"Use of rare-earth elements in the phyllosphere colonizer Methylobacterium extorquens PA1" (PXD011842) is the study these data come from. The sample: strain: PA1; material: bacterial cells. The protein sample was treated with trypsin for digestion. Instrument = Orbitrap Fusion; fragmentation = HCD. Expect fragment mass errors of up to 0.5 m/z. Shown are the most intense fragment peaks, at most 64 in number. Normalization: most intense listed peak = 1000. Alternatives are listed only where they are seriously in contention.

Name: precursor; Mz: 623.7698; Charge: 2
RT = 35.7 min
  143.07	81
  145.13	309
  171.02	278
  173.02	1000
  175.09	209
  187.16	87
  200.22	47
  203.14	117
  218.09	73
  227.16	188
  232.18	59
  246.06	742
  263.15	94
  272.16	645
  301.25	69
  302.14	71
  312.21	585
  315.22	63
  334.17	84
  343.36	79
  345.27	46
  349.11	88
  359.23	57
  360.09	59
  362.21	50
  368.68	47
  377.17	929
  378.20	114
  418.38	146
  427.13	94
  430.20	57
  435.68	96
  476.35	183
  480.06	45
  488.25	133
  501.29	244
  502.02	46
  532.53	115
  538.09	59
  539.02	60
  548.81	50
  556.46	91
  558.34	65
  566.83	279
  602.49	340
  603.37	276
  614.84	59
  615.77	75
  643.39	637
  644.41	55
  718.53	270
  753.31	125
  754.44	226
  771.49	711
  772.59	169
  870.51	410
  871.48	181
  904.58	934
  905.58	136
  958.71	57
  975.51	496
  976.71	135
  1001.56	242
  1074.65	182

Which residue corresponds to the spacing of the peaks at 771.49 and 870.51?
The gap amounts to 99.02; the matching residue is valine (V) at residue mass 99.07.

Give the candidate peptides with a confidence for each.
[+43.0058]-AMMVQSEDHR [0.85]; alternatively something else [0.15]

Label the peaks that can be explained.
b3 377.17; b2 246.06; y6 771.49; y5 643.39; y2 312.21; y7 870.51; y9^2 566.83; y8^2 501.29; y8 1001.56; y6-NH3 754.44; y1 175.09; b4 476.35; y7 iso1 871.48; y6 iso1 772.59; b3 iso1 378.20; y3 427.13; y4 556.46; a3 349.11; a2 218.09; p-H2O^2 614.84; b3-H2O 359.23; y5 iso1 644.41

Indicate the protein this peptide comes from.
Serine--glyoxylate aminotransferase (KEC54_10185, A0AAX3WMZ9), residues 27 to 36.